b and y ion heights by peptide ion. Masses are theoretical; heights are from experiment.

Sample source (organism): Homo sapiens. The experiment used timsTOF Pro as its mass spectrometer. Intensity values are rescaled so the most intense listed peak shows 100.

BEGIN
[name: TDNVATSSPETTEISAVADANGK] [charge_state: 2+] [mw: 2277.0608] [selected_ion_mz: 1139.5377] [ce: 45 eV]
n	mass	Rel. Int.	Annotation
1	501.230	41	b5
2	575.278	61	y6
3	602.278	72	b6
4	674.347	39	y7
5	776.342	75	b8
6	832.416	57	y9
7	1002.437	56	b10
8	1074.543	100	y11
9	1276.638	48	y13
10	1502.733	75	y15
11	1589.765	38	y16
END

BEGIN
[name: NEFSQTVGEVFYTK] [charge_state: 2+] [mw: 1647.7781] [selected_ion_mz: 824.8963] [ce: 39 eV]
n	mass	Rel. Int.	Annotation
1	244.093	25	b2
2	248.160	12	y2
3	391.161	25	b3
4	411.224	45	y3
5	478.193	20	b4
6	558.292	29	y4
7	606.252	22	b5
8	657.361	13	y5
9	707.299	15	b6
10	786.403	40	y6
11	806.368	13	b7
12	843.425	100	y7
13	863.389	15	b8
14	942.493	29	y8
15	992.432	17	b9
16	1043.541	43	y9
17	1091.500	3	b10
18	1171.599	16	y10
19	1238.569	9	b11
20	1258.631	40	y11
21	1405.700	14	y12
END

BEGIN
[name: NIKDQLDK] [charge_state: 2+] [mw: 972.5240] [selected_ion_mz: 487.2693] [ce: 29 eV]
n	mass	Rel. Int.	Annotation
1	375.224	43	y3
2	503.282	48	y4
3	599.315	44	b5
4	618.309	98	y5
5	712.399	28	b6
6	746.404	100	y6
7	859.488	72	y7
END

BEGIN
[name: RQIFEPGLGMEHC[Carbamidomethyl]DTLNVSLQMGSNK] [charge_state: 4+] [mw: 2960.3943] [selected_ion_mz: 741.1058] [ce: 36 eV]
n	mass	Rel. Int.	Annotation
1	261.156	73	y2
2	536.250	50	y5
3	545.319	73	b4
4	664.308	92	y6
5	674.362	44	b5
6	777.392	65	y7
7	828.436	55	b7
8	835.874	65	b14(2+)
9	864.424	60	y8
10	886.398	100	b15(2+)
11	963.493	77	y9
12	999.962	31	b17(2+)
13	1049.496	77	b18(2+)
END

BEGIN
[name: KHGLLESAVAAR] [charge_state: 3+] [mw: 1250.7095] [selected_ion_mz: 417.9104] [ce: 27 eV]
n	mass	Rel. Int.	Annotation
1	246.156	58	y2
2	317.193	70	y3
3	416.262	24	y4
4	436.267	30	b4
5	487.299	33	y5
6	539.306	25	b11(2+)
7	549.351	20	b5
8	574.331	100	y6
9	678.393	30	b6
10	703.373	24	y7
11	765.425	36	b7
END

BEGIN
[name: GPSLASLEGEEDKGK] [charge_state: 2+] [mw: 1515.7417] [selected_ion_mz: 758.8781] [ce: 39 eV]
n	mass	Rel. Int.	Annotation
1	332.229	77	y3
2	355.198	100	b4
3	426.235	58	b5
4	447.256	59	y4
5	513.267	48	b6
6	576.299	48	y5
7	626.351	53	b7
8	705.341	37	y6
9	755.393	55	b8
10	762.363	51	y7
11	891.405	38	y8
12	941.457	54	b10
13	1004.490	44	y9
14	1070.500	21	b11
15	1091.521	88	y10
16	1162.559	50	y11
17	1275.643	56	y12
18	1362.675	64	y13
END

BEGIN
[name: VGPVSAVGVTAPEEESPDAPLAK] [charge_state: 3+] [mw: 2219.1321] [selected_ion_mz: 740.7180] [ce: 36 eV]
n	mass	Rel. Int.	Annotation
1	428.287	60	y4
2	511.287	64	b6
3	610.356	27	b7
4	641.812	100	y12(2+)
5	667.377	47	b8
6	711.404	15	y7
7	798.436	56	y8
8	867.493	74	b10
9	927.478	38	y9
10	1035.583	32	b12
11	1056.521	32	y10
12	1185.563	27	y11
13	1353.653	47	y13
END

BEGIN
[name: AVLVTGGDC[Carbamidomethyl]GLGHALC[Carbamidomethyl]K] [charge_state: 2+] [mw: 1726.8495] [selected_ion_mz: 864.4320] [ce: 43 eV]
n	mass	Rel. Int.	Annotation
1	284.197	64	b3
2	307.143	49	y2
3	383.265	87	b4
4	420.228	100	y3
5	484.313	73	b5
6	491.265	54	y4
7	541.334	57	b6
8	628.324	83	y5
9	685.345	56	y6
10	798.429	37	y7
11	855.451	37	y8
12	1015.481	40	y9
13	1187.530	39	y11
14	1244.551	46	y12
15	1308.636	36	b14
16	1345.599	70	y13
END

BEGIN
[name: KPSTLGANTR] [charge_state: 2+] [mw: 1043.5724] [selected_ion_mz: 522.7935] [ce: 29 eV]
n	mass	Rel. Int.	Annotation
1	461.247	29	y4
2	518.268	94	y5
3	631.352	56	y6
4	655.377	100	b7
5	732.400	63	y7
6	819.432	42	y8
7	916.485	50	y9
END

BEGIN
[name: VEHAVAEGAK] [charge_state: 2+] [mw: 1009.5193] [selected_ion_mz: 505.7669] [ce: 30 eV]
n	mass	Rel. Int.	Annotation
1	366.177	71	b3
2	404.214	62	y4
3	437.214	74	b4
4	475.251	61	y5
5	536.283	100	b5
6	574.320	62	y6
7	607.320	69	b6
8	645.357	95	y7
9	782.416	54	y8
10	793.384	51	b8
11	911.458	72	y9
END

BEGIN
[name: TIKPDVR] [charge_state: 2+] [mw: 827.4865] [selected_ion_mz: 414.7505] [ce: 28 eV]
n	mass	Rel. Int.	Annotation
1	274.187	95	y2
2	389.214	34	y3
3	486.267	77	y4
4	614.362	100	y5
5	727.446	25	y6
END

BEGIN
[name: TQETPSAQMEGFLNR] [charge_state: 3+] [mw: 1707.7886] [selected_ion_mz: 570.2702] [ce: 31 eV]
n	mass	Rel. Int.	Annotation
1	289.162	19	y2
2	359.156	20	b3
3	402.246	15	y3
4	460.204	20	b4
5	549.314	19	y4
6	606.336	100	y5
7	644.289	14	b6
8	715.326	25	b7
9	735.378	25	y6
10	843.384	33	b8
11	866.419	40	y7
12	994.477	25	y8
13	1152.547	9	y10
END